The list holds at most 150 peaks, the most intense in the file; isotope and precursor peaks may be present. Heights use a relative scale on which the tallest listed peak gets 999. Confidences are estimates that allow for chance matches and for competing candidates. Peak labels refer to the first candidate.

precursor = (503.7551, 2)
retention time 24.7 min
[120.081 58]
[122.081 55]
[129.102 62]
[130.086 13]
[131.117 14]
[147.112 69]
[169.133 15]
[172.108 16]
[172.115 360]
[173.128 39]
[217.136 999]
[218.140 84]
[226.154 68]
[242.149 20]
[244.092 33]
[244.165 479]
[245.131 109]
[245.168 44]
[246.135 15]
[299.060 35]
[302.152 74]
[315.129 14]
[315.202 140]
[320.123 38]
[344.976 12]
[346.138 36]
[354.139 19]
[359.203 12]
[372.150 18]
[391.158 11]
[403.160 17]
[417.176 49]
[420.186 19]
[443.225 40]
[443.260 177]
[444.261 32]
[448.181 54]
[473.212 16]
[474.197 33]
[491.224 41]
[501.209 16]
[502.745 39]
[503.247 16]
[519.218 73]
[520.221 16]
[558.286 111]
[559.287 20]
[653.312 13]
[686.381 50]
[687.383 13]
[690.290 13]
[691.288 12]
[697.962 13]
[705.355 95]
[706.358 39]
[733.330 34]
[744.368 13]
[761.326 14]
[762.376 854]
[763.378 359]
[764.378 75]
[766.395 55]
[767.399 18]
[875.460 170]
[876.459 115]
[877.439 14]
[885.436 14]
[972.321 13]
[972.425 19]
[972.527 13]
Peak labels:
120.08 → F immonium
129.10 → y1-H2O
130.09 → y1-NH3
147.11 → y1
217.14 → a2
218.14 → a2 isotope
226.15 → y2-H2O
244.09 → internal-DGA
244.17 → y2
245.13 → b2
245.17 → y2 isotope
246.14 → b2 isotope
302.15 → b3
315.13 → internal-DGAA
315.20 → y3
320.12 → internal-GFD
391.16 → internal-FDGA
443.26 → y5
444.26 → y5 isotope
558.29 → y6
559.29 → y6 isotope
705.36 → y7
706.36 → y7 isotope
744.37 → y8-H2O
762.38 → y8
763.38 → y8 isotope
764.38 → y8 2nd isotope
875.46 → y9
876.46 → y9 isotope
Call: MLGFDGAAPK (firm, 99%)
PTMs: none
Formula: C45H71N11O13S
Precursor error: +0.3 ppm
Matched intensity: 76%
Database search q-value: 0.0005
Protein match: WD40 repeat protein (SS50377_12331, V6LV98)
Location: 633-642
Precursor neutral mass: 1005.496 Da

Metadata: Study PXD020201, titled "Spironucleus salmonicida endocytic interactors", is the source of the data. This sample is of Spironucleus salmonicida origin. Experimental condition: extract: native anti-HA co-immunoprecipitation eluate. The protease used was trypsin. The experiment used Orbitrap Fusion Lumos as its mass spectrometer.